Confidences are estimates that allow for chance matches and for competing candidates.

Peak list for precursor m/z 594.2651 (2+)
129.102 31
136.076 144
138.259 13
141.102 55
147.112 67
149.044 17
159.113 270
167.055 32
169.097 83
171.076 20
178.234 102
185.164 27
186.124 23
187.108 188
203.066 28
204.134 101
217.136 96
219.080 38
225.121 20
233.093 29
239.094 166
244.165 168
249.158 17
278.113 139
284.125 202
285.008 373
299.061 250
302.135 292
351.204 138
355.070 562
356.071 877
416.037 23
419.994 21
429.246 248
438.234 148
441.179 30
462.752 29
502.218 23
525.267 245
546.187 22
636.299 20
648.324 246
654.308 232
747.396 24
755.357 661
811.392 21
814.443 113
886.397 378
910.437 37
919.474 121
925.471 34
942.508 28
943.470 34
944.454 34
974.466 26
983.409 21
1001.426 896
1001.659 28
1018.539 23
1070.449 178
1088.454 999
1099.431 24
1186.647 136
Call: VSDMTESSFGK
Certainty: 99%
Next best: nothing close
Modifications: none
Intensity explained: 54%
Bond coverage: 10 of 10
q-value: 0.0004
Neutral mass: 1186.516 Da
Ion assignments:
- y1-H2O+, 129.10
- y1+, 147.11
- a2+, 159.11
- b2-H2O+, 169.10
- y2-H2O+, 186.12
- b2+, 187.11
- internal SD, 203.07
- y2+, 204.13
- internal MT, 233.09
- b3-H2O+, 284.13
- b3+, 302.14
- y3+, 351.20
- y4+, 438.23
- y5+, 525.27
- y6-H2O+, 636.30
- y6+, 654.31
- y7+, 755.36
- y8+, 886.40
- y9-H2O+, 983.41
- y9+, 1001.43
- y10-H2O+, 1070.45
- y10+, 1088.45

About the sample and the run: Species listed for the study: Spodoptera frugiperda and Trichoplusia ni. Experimental condition: strain: High Five; material: cells; extract: tryptic peptides, high pH reversed-phase prefractionated; method: MaxQuant Andromeda peak list, HCD FTMS. Enzyme used for proteolysis: trypsin. The peak lists were processed by MaxQuant, which moves fragments of known charge to their 1+ m/z.